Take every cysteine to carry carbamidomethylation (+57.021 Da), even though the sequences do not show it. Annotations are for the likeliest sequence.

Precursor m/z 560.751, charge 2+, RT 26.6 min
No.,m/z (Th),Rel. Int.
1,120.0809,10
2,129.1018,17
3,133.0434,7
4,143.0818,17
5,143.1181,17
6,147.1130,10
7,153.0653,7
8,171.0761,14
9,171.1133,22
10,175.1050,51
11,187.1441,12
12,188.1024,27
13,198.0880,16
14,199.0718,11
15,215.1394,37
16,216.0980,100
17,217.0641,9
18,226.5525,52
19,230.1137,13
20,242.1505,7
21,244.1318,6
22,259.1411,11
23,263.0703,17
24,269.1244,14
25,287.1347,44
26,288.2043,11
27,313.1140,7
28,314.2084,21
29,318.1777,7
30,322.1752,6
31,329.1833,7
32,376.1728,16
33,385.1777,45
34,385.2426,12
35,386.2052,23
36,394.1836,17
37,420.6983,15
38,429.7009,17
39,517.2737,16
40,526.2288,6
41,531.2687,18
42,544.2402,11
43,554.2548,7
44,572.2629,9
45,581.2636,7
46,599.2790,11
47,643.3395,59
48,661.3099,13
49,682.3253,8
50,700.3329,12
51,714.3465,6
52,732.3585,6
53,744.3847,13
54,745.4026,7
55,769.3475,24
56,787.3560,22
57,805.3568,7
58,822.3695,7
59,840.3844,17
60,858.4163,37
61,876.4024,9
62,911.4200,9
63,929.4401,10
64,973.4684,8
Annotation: y2 +IR (288.2043), y5 +PEE (643.3395), y5++ (322.1752), y6 +T (744.3847), y7 +N (858.4163), y8 +D (973.4684), b2 +M[+15.9949]D (263.0703), b2-CH4SO (199.0718), b3-CH4SO (313.1140)
Proposed sequence: M[+15.9949]DNTPEEIR
How sure: 70%
Observed mass: 1119.487 Da

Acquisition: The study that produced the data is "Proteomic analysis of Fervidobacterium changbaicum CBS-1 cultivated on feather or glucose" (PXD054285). The sample under study is from Fervidobacterium changbaicum. Recorded for this sample: strain: CBS-1; genome: CP026721. Enzyme used for proteolysis: trypsin. Recorded on Orbitrap Exploris 480.